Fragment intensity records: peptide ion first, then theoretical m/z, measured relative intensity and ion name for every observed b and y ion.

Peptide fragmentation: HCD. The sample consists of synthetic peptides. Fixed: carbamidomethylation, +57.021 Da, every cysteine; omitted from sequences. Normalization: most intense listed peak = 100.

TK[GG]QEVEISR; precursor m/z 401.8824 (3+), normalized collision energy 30
175.119 24 y1
188.121 2 y3^2
262.151 32 y2
301.151 3 b4^2
302.177 1 y5^2
344.193 12 b2
375.235 50 y3
472.251 15 b3
504.278 100 y4
601.294 32 b4
603.346 14 y5
700.362 5 b5
732.389 4 y6
860.447 2 y7

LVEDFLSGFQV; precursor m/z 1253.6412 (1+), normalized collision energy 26
213.160 7 b2
246.145 18 y2
342.202 4 b3
393.213 8 y3
457.229 19 b4
537.267 33 y5
604.298 65 b5
650.351 35 y6
717.382 71 b6
797.419 18 y7
804.414 51 b7
861.435 44 b8
912.446 7 y8
1008.504 100 b9
1041.489 8 y9
1136.562 51 b10

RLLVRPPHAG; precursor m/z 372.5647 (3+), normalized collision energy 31
147.076 31 y2
239.624 2 y5^2
270.192 5 b2
284.135 6 y3
317.675 5 y6^2
319.727 47 b5^2
368.253 53 b6^2
381.188 4 y4
383.277 10 b3
416.779 100 b7^2
478.241 9 y5
482.345 11 b4
485.309 67 b8^2
634.342 12 y6
638.446 3 b5
832.552 3 b7
846.494 2 y8

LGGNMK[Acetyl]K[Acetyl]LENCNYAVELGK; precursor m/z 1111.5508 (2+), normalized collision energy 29
147.113 11 y1
171.113 8 b2
204.134 62 y2
228.134 2 b3
317.218 69 y3
342.177 14 b4
446.261 100 y4
473.218 27 b5
545.329 45 y5
616.366 48 y6
643.323 41 b6
665.318 2 b11^2
779.430 18 y7
790.393 2 y13^2
803.871 24 b13^2
813.429 42 b7
839.390 2 b14^2
875.446 4 y14^2
893.473 15 y8
926.513 18 b8
1053.503 21 y9
1055.555 12 b9
1167.546 42 y10
1169.598 8 b10
1296.589 50 y11
1409.673 50 y12
1443.672 2 b12
1579.778 34 y13
1749.884 7 y14

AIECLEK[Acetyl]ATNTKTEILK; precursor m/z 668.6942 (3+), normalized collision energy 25
147.113 3 y1
185.128 28 b2
260.197 2 y2
314.171 6 b3
416.761 1 y7^2
473.782 1 y8^2
474.202 4 b4
524.306 5 y9^2
559.824 12 y10^2
587.286 1 b5
644.877 14 y11^2
709.398 27 y12^2
765.940 23 y13^2
845.956 47 y14^2
910.477 100 y15^2
967.019 1 y16^2
1047.604 2 y9
1118.642 2 y10

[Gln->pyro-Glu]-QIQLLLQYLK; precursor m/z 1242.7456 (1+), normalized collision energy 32
147.113 2 y1
260.197 3 y2
353.182 40 b3
423.260 14 y3
466.266 85 b4
551.319 22 y4
579.350 100 b5
664.403 20 y5
692.434 45 b6
777.487 9 y6
820.493 5 b7
890.571 3 y7
983.556 23 b8
1018.630 3 y8

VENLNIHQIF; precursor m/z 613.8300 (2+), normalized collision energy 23
166.086 37 y1
229.118 80 b2
279.170 8 y2
343.161 32 b3
407.229 4 y3
456.245 12 b4
474.749 51 b8^2
499.775 11 y8^2
531.291 68 b9^2
544.288 35 y4
564.296 11 y9^2
570.288 10 b5
657.372 15 y5
683.372 12 b6
771.415 45 y6
820.431 6 b7
884.499 21 y7
948.490 29 b8
998.542 100 y8
1061.574 26 b9
1127.584 13 y9

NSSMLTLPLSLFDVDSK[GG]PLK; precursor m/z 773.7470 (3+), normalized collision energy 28
147.113 7 y1
202.082 29 b2
289.114 7 b3
357.250 20 y3
581.809 8 y9^2
686.420 12 y5
747.371 10 b7
786.935 100 y13^2
801.446 23 y6
843.477 28 y14^2
894.001 21 y15^2
900.515 10 y7
950.543 17 y16^2
1015.542 29 y8
1016.063 13 y17^2
1059.579 9 y18^2
1162.610 45 y9
1275.694 14 y10
1362.726 12 y11
1572.863 23 y13